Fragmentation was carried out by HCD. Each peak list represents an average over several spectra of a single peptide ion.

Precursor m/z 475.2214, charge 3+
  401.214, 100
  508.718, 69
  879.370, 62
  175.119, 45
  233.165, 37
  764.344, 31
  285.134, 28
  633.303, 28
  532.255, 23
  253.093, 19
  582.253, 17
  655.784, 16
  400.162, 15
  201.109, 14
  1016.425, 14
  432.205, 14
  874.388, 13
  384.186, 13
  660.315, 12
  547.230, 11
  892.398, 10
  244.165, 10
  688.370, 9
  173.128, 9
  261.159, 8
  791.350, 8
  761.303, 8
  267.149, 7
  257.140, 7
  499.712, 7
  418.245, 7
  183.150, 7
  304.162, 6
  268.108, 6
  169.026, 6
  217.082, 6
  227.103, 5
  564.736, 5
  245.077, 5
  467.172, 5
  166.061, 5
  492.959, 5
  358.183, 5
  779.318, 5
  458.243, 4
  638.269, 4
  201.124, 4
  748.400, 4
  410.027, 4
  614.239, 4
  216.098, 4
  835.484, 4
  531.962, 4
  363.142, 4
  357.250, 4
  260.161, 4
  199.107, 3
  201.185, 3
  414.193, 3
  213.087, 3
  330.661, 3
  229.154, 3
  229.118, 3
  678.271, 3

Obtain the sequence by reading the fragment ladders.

The neutral mass of the precursor (m/z 475.2214, 3+) is 1422.642 Da.

Stepping through the y ions from the C-terminus, beginning from water plus a proton (19.018):
y1 175.119: +156.101 = R
y2 304.162: +129.043 = E
y3 401.214: +97.052 = P
y4 532.255: +131.041 = M
y5 633.303: +101.048 = T
y6 764.344: +131.041 = M
y7 879.370: +115.026 = D
y8 1016.425: +137.055 = H
End of the y ladder to MH+: 407.22 = residues left unassigned

From a start of one proton (1.007), the b ions read from the N-terminal end:
b2 261.159: +260.152 = tentatively F + L/I, order unknown
b? 660.315: +399.156 = residues left unassigned
b? 791.350: +131.035 = M
b? 892.398: +101.048 = T

Joining the ladders at b 261.159 and y 1016.425: 147.07 = F

That gives (260.152 Da)FHDMTMPER; these steps do not settle the rest.

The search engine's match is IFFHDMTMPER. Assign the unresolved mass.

IF accounts for the 260.152 gap (calc. 260.152).
The whole peptide comes to 1422.642 Da, against 1422.642 measured.

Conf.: 99%
Peak assignments: 175.12: y1 | 304.16: y2 | 401.21: y3 | 201.11: y3^2+ | 532.26: y4 | 633.30: y5 | 764.34: y6 | 879.37: y7 | 1016.43: y8 | 508.72: y8^2+ | 582.25: y9^2+ | 655.78: y10^2+ | 261.16: b2 | 660.32: b5 | 330.66: b5^2+ | 791.35: b6 | 892.40: b7 | 384.19: y3-NH3 | 499.71: y8-H2O^2+ | 874.39: b7-H2O | 233.17: a2 | 199.11: int. PE-CO | 227.10: int. PE | 253.09: int. HD | 257.14: int. FH-CO | 285.13: int. FH | 400.16: int. FHD | 432.21: int. FFH | 547.23: int. FFHD